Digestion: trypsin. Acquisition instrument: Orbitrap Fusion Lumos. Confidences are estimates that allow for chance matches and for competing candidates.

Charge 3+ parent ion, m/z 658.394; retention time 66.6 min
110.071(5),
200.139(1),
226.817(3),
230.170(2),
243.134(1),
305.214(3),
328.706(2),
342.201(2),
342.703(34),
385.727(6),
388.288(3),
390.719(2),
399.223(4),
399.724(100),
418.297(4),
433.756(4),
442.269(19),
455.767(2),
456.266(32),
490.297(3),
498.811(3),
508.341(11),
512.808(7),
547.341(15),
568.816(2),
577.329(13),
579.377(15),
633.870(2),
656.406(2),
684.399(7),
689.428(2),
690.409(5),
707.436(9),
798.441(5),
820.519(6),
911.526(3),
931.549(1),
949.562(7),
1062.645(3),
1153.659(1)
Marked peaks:
  508.341 y2
  579.377 y3
  707.436 y4
  820.519 y5
  949.562 y6
  1062.645 y7
  418.297 b1
  547.341 b2
  684.399 b3
  342.703 b3^2+
  798.441 b4
  399.724 b4^2+
  911.526 b5
  456.266 b5^2+
  512.808 b6^2+
  1153.659 b7
  577.329 b7^2+
  633.870 b8^2+
  689.428 y4-H2O
  690.409 y4-NH3
  931.549 y6-H2O
  390.719 b4-H2O^2+
  568.816 b7-NH3^2+
  656.406 a3
  243.134 int(IE)
  110.071 immonium H
  305.214 cleaved tag
Interpretation: [+304.2071]-LEHNIIELQAK[+304.2071]G, 99%
Modified residues: a TMTpro tag on the N-terminus and a TMTpro tag on K11
Formula: C76[13C]14H151N19[15N]4O25
Matched intensity: 84%
Cleavages seen: 10 of 11
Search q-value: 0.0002
Measured neutral mass: 1972.160 Da